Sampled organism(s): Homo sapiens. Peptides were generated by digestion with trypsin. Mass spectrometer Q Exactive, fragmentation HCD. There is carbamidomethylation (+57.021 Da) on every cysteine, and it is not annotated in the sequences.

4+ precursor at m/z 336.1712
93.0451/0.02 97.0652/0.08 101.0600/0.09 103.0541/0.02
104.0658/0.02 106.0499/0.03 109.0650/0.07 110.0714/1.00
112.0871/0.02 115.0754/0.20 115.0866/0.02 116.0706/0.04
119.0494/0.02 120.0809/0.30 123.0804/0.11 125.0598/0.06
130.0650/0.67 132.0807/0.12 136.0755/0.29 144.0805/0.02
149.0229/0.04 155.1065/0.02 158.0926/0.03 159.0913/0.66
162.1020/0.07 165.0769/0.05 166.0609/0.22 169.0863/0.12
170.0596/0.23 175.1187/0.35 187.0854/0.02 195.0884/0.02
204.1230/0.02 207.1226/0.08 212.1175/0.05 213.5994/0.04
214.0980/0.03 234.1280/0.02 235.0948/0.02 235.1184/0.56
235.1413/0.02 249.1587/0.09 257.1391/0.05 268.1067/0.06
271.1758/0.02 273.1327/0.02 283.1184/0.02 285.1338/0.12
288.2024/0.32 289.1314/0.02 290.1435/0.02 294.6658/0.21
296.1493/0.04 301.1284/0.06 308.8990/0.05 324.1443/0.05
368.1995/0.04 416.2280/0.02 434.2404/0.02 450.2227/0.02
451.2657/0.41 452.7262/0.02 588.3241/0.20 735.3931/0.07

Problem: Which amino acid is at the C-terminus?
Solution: Arginine, R.

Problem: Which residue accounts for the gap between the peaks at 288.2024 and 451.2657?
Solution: Subtraction gives 163.0633, which matches the residue mass of tyrosine (Y) (163.0633).

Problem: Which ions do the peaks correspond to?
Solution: imm H = 110.0714, imm R-NH3 = 112.0871, imm F = 120.0809, imm Y = 136.0755, y1-NH3 = 158.0926, imm W = 159.0913, y1 = 175.1187, a2 = 207.1226, b2 = 235.1184, internal FH-CO = 257.1391, y2-NH3 = 271.1758, internal HY-CO = 273.1327, internal FH = 285.1338, y2 = 288.2024, y4++ = 294.6658, internal HW-CO = 296.1493, internal HY = 301.1284, internal HW = 324.1443, y5++ = 368.1995, y3-NH3 = 434.2404, y3 = 451.2657, y6-NH3++ = 452.7262, y4 = 588.3241, y5 = 735.3931

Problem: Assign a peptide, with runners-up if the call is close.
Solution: PHWWFHYLR 99%

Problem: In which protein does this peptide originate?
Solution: Fibromodulin (FMOD, Q06828), residues 24 to 32.

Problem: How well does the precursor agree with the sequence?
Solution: Error -0.7 ppm vs. calculated m/z 336.1715.

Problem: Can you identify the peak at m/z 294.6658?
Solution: The identity of the m/z 294.6658 peak is y4++: the last 4 residues (HYLR), charge 2+.